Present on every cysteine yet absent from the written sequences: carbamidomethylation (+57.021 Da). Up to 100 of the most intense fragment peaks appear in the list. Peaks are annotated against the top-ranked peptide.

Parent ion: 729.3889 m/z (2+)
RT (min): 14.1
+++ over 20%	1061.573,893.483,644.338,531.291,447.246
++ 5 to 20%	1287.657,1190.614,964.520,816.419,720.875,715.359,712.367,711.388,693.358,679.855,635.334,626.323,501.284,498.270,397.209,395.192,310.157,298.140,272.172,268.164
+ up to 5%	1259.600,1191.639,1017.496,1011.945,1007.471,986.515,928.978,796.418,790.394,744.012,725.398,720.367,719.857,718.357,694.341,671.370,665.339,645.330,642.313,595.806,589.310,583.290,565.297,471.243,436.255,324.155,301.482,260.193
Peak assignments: y2 +PR 272.172, y4 +PE 498.270, y5 +Q 626.323, y6 +V 725.398, y8 +PA 893.483, y8^2+ 447.246, y9 +A 964.520, y10 +P 1061.573, y10^2+ 531.291, y11 +E 1190.614, y11^2+ 595.806, y12 +P 1287.657, y12^2+ 644.338, y13^2+ +A 679.855, b3 +VAP 268.164, b4 +E 397.209, b6 +PA 565.297, y12-H2O^2+ 635.334, prec-NH3^2+ 720.875, int. APE 298.140, int. PEP 324.155, int. APEP 395.192, int. PAPAV 436.255
Top candidate: VAPEPAPAVQPEPR 99%
Modified residues: none | Chemical formula: C65H104N18O20 | Theoretical neutral mass: 1456.7674 Da | Precursor error: -2.9 ppm | Bond coverage: 10 of 13 | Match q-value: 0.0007 | Measured neutral mass: 1456.763 Da | Specificity: one end was not made by the enzyme | Order not shown by the fragments: P7-A8, P11-E12, P13-R14

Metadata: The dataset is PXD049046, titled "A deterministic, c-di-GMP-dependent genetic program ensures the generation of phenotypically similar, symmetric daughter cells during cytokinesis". The sample was taken from Myxococcus xanthus. Recorded for this sample: material: cells; treatment: biotin 100 µM and cephalexin 35 µg/ml; time: 4 h; medium: 1% CTT liquid medium; extract: streptavidin enrichment of biotinylated proteins, on-bead tryptic digest. The digesting enzyme was trypsin. Fragmentation: HCD; instrument: Orbitrap Exploris 480.